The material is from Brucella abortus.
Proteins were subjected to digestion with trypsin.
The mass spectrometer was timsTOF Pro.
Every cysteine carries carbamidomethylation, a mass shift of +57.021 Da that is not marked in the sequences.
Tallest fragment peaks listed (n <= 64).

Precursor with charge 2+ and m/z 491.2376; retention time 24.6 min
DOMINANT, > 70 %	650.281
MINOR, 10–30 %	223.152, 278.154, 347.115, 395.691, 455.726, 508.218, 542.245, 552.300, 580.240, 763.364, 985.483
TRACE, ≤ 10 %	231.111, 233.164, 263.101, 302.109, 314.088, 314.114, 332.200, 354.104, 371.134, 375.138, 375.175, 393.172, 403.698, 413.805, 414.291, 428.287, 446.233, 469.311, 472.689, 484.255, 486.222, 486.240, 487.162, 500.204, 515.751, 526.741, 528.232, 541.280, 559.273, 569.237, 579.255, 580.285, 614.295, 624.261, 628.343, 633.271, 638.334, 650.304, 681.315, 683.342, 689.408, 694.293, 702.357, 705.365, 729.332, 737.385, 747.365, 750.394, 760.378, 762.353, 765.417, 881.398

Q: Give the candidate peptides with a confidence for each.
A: AFIAADDMK (high)

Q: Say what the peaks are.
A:
278.154  y(2)
508.218  y(4)
579.255  y(5)
650.281  y(6)
763.364  y(7)
455.726  y(8)++
332.200  b(3)
375.175  y(3)-H2O
633.271  y(6)-NH3

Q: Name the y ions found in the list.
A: y2, y4, y5, y6, y7 and y8.

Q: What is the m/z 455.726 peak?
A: m/z: 455.726 | Ion: y(8)++ | Description: the last 8 residues (FIAADDMK), charge 2+

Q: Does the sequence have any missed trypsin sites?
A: No, none.